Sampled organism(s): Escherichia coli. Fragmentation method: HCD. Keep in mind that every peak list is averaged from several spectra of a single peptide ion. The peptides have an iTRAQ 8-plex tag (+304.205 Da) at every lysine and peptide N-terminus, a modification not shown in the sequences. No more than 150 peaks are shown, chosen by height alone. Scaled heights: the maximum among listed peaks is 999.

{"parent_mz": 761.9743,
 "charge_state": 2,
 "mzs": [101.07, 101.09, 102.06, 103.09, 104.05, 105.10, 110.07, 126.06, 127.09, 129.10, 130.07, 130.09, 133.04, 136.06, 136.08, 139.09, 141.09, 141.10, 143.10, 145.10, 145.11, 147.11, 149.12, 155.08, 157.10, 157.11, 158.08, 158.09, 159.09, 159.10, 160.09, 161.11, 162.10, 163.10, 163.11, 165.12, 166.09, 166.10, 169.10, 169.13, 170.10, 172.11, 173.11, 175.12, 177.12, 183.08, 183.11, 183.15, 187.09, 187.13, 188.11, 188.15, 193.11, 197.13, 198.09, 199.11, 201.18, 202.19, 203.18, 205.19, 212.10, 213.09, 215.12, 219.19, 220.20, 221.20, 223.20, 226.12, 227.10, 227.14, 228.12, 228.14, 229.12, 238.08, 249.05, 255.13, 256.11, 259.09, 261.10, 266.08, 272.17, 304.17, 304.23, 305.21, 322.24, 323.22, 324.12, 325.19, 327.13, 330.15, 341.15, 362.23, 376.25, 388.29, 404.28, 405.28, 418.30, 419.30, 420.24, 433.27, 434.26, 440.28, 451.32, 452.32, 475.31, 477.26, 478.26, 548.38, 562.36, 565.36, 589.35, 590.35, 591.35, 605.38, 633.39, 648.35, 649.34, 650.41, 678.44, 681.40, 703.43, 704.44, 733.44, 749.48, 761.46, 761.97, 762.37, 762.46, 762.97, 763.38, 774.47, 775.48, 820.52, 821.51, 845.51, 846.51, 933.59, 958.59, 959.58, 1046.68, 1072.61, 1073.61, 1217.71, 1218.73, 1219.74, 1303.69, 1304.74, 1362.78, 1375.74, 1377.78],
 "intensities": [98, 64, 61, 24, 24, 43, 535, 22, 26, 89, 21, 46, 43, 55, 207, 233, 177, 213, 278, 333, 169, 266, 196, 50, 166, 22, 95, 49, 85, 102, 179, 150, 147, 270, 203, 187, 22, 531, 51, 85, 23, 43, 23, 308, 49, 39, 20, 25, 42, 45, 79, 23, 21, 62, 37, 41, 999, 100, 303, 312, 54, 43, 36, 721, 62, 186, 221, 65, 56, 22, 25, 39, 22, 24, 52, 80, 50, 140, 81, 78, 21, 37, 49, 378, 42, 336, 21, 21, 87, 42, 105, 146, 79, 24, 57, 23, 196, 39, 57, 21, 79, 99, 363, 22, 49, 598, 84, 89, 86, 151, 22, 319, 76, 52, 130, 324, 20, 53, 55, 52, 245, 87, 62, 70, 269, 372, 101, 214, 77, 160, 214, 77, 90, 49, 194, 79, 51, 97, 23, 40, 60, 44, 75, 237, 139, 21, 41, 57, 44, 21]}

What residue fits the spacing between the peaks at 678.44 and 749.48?
The peaks are 71.04 apart, matching alanine (A) with residue mass 71.04.

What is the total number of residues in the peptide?
Length: 9 residues.

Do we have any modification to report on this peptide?
Negative.

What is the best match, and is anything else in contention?
GDLIAAINK 0.99

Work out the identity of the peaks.
477.26 -> b2 | 305.21 -> whole tag | 761.97 -> p++ | 451.32 -> y1 | 590.35 -> b3 | 703.43 -> b4 | 774.47 -> b5 | 845.51 -> b6 | 565.36 -> y2 | 362.23 -> b1 | 958.59 -> b7 | 820.52 -> y5 | 704.44 -> b4 13C | 562.36 -> a3 | 478.26 -> b2 13C | 846.51 -> b6 13C | 775.48 -> b5 13C | 591.35 -> b3 13C | 749.48 -> y4 | 1072.61 -> b8 | 678.44 -> y3 | 933.59 -> y6 | 1073.61 -> b8 13C | 1046.68 -> y7 | 959.58 -> b7 13C | 452.32 -> y1 13C

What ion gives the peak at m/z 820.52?
The m/z 820.52 peak is y5, meaning the last 5 residues (AAINK), charge 1+.